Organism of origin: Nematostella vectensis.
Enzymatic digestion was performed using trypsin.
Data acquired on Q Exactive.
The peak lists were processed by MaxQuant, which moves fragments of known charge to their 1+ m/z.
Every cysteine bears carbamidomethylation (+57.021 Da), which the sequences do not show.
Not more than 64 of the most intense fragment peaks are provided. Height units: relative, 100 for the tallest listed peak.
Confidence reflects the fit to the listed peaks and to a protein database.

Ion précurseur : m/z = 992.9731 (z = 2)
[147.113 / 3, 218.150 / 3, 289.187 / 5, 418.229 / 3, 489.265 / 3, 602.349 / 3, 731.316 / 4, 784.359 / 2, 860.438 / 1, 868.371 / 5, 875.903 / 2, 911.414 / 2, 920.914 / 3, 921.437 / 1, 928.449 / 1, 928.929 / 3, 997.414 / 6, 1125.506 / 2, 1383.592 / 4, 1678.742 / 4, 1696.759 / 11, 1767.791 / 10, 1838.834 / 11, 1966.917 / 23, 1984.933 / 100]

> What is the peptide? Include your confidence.
ERENAMHEKEELAEAAK
Confidence: almost certain, 99%

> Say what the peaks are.
147.113 [y1]; 218.150 [y2]; 289.187 [y3]; 418.229 [y4]; 489.265 [y5]; 602.349 [y6]; 731.316 [b6]; 784.359 [b13++]; 860.438 [y8]; 868.371 [b7]; 911.414 [b16-NH3++]; 928.449 [y16++]; 997.414 [b8]; 1125.506 [b9]; 1383.592 [b11]; 1678.742 [b14-H2O]; 1696.759 [b14]; 1767.791 [b15]; 1838.834 [b16]; 1984.933 [parent]

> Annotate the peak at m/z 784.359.
m/z 784.359, ion b13++, the first 13 residues (ERENAMHEKEELA), charge 2+.

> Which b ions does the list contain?
b6, b7, b8, b9, b11, b13, b14, b15 and b16.